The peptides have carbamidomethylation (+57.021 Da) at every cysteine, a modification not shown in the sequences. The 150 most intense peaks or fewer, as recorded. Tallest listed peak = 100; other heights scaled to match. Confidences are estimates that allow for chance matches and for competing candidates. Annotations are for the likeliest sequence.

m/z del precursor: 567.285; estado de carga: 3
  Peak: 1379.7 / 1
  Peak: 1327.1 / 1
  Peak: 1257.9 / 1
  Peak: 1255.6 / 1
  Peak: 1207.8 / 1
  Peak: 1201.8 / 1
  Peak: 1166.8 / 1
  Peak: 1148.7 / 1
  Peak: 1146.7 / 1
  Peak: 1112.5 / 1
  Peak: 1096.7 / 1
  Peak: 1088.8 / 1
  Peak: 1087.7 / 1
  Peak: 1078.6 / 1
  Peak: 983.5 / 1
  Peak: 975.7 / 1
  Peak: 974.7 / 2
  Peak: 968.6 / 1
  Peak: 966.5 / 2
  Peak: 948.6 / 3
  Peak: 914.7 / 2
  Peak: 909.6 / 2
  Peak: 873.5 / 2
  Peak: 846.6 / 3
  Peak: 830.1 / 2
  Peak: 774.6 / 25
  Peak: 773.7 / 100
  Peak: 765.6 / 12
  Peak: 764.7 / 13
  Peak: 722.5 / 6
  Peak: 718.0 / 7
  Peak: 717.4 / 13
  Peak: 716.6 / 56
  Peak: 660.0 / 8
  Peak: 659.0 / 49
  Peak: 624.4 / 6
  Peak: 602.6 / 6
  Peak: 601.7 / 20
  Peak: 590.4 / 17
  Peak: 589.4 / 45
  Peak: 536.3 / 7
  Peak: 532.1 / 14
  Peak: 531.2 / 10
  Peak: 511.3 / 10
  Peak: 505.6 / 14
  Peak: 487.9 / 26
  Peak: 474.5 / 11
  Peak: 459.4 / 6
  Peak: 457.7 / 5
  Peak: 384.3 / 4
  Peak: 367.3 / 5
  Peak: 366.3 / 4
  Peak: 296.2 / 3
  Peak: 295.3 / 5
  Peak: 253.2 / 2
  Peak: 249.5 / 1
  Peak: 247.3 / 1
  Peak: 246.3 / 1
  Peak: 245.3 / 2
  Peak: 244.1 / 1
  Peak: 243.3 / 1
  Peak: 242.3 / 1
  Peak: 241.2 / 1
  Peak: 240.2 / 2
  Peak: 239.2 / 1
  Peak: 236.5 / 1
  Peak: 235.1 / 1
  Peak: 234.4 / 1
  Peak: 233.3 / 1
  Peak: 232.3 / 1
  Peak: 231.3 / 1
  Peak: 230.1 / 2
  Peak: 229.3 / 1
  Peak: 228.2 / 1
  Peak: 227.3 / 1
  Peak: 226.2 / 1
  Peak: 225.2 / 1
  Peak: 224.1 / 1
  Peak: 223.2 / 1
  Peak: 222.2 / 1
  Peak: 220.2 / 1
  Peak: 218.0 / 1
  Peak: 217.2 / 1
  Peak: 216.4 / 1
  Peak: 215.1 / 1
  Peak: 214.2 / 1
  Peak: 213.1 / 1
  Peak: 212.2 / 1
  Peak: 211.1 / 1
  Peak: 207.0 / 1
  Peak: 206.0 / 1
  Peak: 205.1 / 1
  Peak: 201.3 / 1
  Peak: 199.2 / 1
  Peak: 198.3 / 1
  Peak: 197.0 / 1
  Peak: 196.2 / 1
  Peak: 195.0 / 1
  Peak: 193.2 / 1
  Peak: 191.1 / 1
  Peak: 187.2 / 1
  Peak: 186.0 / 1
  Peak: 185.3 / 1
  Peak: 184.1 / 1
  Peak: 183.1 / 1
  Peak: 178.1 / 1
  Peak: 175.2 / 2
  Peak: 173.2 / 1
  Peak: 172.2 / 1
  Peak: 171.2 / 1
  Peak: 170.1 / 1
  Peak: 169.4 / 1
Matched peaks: y5²⁺ at 295.3, b4-H2O at 366.3, b4 at 384.3, y8²⁺ at 459.4, y9²⁺ at 487.9, y5 at 589.4, y5 13C at 590.4, y11²⁺ at 601.7, y12²⁺ at 659.0, y13²⁺ at 716.6, y14-H2O²⁺ or y14-NH3²⁺ at 764.7, y14²⁺ at 773.7, y7 at 846.6, y9 at 974.7, y9 13C at 975.7
Peptide candidates: {"GPNDDNLGAEKPFLGR": "confident, 99%"}
Modified residues: none; Chemical formula: C73H114N22O25; Monoisotopic mass: 1698.8325 Da; Cleavages seen: 8 of 15; Order taken from the database: G1-P2, N6-L7, E10-K11, P12-R16

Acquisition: Protease used: trypsin. Which instrument? LTQ Orbitrap Velos. Low-resolution MS/MS; allow 0.5 m/z on fragment masses.